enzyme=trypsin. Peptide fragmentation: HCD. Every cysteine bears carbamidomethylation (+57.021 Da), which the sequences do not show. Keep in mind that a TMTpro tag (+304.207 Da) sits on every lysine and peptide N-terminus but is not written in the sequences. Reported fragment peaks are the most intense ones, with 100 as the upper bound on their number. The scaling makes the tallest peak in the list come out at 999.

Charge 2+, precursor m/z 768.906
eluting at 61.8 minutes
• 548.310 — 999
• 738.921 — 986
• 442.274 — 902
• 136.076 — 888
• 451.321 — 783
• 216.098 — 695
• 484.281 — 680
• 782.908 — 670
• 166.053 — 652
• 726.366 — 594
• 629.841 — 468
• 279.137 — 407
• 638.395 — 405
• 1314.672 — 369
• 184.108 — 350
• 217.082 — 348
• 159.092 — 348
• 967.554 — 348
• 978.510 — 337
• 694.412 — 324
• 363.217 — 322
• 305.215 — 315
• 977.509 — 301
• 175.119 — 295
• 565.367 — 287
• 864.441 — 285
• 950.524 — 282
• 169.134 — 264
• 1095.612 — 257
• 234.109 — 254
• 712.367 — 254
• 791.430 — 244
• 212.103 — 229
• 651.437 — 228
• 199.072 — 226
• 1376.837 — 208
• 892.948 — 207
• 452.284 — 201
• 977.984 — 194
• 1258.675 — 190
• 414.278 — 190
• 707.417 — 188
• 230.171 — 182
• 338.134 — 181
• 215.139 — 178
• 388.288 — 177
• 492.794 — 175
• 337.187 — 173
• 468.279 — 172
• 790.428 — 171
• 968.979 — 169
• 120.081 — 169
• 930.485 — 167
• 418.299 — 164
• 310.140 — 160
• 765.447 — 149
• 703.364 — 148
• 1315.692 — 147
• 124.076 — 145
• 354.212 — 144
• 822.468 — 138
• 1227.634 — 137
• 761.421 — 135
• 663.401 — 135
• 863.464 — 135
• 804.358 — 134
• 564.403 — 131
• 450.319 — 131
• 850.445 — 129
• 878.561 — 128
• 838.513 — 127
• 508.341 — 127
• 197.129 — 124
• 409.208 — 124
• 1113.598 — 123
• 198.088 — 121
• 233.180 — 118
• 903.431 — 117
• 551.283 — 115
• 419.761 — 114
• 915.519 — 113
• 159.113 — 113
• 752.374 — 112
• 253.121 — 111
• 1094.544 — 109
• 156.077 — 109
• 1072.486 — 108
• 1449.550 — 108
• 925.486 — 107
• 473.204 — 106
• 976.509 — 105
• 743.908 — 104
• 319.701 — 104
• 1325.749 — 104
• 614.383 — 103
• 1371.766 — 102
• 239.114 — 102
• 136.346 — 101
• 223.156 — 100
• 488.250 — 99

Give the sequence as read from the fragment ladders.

The precursor's neutral mass is 1535.797 Da, given m/z 768.906 and charge 2+.

Reading from the N-terminal end, the b series starts at a proton (1.007):
b1 442.274: +441.267 = H with the terminal +304.21
b3 638.395: +196.121 = a gap that could be P + V
b5 838.513: +200.118 = a gap that could be L/I + S, or T + V
b6 967.554: +129.041 = E
b7 1095.612: +128.058 = Q
b8 1258.675: +163.063 = Y
b9 1371.766: +113.091 = L/I
Going from the last b ion to the whole peptide (MH+ minus water): 147.03 = M(+15.99)

Result: H<gap 196.121><gap 200.118>EQYLM(+15.99), incomplete where a mass is shown. Mass does not tell L from I, so L stands for either.

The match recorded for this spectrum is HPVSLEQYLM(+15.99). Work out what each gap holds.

Gap 196.121 -> PV (196.121)
Gap 200.118 -> SL (200.116)
Total: 1535.798 Da calculated, 1535.797 Da from the precursor.

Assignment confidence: confident, 99%
Assigned peaks:
mz,ion
548.310,b7++
442.274,b1
136.076,imm. Y
484.281,b6++
166.053,y1
629.841,b8++
279.137,y2
638.395,b3
967.554,b6
305.215,whole tag
1095.612,b7
1258.675,b8
414.278,a1
707.417,b4-H2O
215.139,y2-CH4SO
838.513,b5
419.761,b5++
1371.766,b9